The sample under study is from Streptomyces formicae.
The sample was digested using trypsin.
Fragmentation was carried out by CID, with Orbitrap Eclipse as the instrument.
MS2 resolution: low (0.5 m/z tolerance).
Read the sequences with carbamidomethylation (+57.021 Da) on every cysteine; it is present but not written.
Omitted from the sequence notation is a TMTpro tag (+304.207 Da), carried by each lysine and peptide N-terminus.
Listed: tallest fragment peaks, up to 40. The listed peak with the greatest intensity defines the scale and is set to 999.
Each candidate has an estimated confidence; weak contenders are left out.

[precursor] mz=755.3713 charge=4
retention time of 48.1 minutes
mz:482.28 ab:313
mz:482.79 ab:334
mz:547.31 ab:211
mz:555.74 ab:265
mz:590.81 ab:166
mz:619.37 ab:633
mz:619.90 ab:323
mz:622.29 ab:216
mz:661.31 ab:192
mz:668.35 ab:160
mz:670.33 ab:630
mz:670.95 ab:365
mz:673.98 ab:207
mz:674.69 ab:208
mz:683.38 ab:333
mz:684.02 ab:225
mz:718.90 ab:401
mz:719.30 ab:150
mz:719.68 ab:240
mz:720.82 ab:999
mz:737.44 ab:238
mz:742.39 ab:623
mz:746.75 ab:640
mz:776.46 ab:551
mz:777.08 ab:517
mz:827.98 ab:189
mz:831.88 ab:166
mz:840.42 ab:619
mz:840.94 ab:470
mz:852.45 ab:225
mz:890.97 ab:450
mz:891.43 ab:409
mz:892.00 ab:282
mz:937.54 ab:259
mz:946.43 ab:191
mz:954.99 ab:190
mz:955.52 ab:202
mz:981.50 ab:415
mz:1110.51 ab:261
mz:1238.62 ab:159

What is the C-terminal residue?
The residue is arginine (R).

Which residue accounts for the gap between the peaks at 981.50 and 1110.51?
The residue mass of glutamate (E) is 129.04, which matches the gap of 129.01.

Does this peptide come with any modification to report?
None.

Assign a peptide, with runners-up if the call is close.
STEETEEQTQDAQGSEDLKER - 0.99

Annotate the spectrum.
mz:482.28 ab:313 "none"
mz:482.79 ab:334 "y5++"
mz:547.31 ab:211 "y6++"
mz:555.74 ab:265 "none"
mz:590.81 ab:166 "y7++"
mz:619.37 ab:633 "y8++"
mz:619.90 ab:323 "none"
mz:622.29 ab:216 "b3"
mz:661.31 ab:192 "none"
mz:668.35 ab:160 "none"
mz:670.33 ab:630 "none"
mz:670.95 ab:365 "none"
mz:673.98 ab:207 "none"
mz:674.69 ab:208 "none"
mz:683.38 ab:333 "y9++"
mz:684.02 ab:225 "none"
mz:718.90 ab:401 "y10++"
mz:719.30 ab:150 "none"
mz:719.68 ab:240 "none"
mz:720.82 ab:999 "none"
mz:737.44 ab:238 "none"
mz:742.39 ab:623 "none"
mz:746.75 ab:640 "none"
mz:776.46 ab:551 "y11++"
mz:777.08 ab:517 "none"
mz:827.98 ab:189 "none"
mz:831.88 ab:166 "none"
mz:840.42 ab:619 "y12++"
mz:840.94 ab:470 "none"
mz:852.45 ab:225 "b5"
mz:890.97 ab:450 "y13++"
mz:891.43 ab:409 "none"
mz:892.00 ab:282 "none"
mz:937.54 ab:259 "none"
mz:946.43 ab:191 "none"
mz:954.99 ab:190 "y14++"
mz:955.52 ab:202 "none"
mz:981.50 ab:415 "b6"
mz:1110.51 ab:261 "b7"
mz:1238.62 ab:159 "b8"

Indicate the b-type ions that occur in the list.
b3, b5, b6, b7 and b8.

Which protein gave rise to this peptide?
Prokaryotic ubiquitin-like protein Pup (pup, A0A291Q4N8), residues 16 to 36.

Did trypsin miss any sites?
1, on the C-terminal side of K19.